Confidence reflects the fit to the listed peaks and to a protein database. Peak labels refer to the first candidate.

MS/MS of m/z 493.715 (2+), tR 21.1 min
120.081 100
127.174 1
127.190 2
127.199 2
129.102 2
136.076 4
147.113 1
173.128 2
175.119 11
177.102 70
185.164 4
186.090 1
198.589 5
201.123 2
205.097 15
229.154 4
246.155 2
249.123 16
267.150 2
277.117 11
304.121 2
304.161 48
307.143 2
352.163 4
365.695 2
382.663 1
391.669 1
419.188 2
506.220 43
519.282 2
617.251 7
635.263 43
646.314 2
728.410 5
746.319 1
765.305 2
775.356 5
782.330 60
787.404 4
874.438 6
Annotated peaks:
ion	m/z
y1 +R	175.119
y2 +E	304.161
y3 +D	419.188
y4 +S	506.220
y5 +E	635.263
y6 +F	782.330
y6(2+)	391.669
b2 +GF	205.097
b3 +F	352.163
y5-H2O	617.251
y6-NH3	765.305
y6-H2O(2+)	382.663
a2	177.102
internal FE-CO	249.123
internal FE	277.117
imm F	120.081
Ranking:
1) GFFESDER (prob. 99%)
PTMs: none; Chemical formula: C43H59N11O16; Share of listed intensity explained: 87%; Bonds covered: 6 of 7; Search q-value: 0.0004; Order not shown by the fragments: G1-F2

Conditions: Digestion was done with trypsin. MS/MS fragmentation: HCD.